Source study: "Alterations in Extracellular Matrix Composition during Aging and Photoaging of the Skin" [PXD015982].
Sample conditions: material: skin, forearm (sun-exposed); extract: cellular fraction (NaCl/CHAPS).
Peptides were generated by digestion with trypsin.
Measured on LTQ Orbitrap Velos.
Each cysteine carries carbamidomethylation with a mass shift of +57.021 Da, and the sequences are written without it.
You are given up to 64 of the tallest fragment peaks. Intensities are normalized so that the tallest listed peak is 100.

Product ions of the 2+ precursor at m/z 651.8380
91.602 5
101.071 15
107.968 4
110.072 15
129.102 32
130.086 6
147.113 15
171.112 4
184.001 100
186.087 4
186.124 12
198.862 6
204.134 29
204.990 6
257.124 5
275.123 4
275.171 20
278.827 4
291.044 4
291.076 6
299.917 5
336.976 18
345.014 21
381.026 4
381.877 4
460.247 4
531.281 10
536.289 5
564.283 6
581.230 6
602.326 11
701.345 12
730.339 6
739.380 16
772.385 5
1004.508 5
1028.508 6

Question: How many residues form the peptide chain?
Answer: The peptide has 14 residues.

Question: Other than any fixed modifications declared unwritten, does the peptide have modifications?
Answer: No reportable modification.

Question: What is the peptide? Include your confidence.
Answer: LGQGAHHAAGQAGK
Est. probability: 99%
Also possible: none close

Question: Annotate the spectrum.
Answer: y1 147.113; y2 204.134; y3 275.171; y5 460.247; y6 531.281; y7 602.326; y8 739.380; y11 1004.508; b2 171.112; b6 564.283; b7 701.345; b8 772.385; b11 1028.508; y1-H2O 129.102; y1-NH3 130.086; y2-H2O 186.124; int QGA 257.124; imm(Q) 101.071; imm(H) 110.072

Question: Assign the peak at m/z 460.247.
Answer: The peak at m/z 460.247 comes from y5, that is, the last 5 residues (GQAGK), charge 1+.

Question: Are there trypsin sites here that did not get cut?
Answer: None.

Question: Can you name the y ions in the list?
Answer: y1, y2, y3, y5, y6, y7, y8 and y11.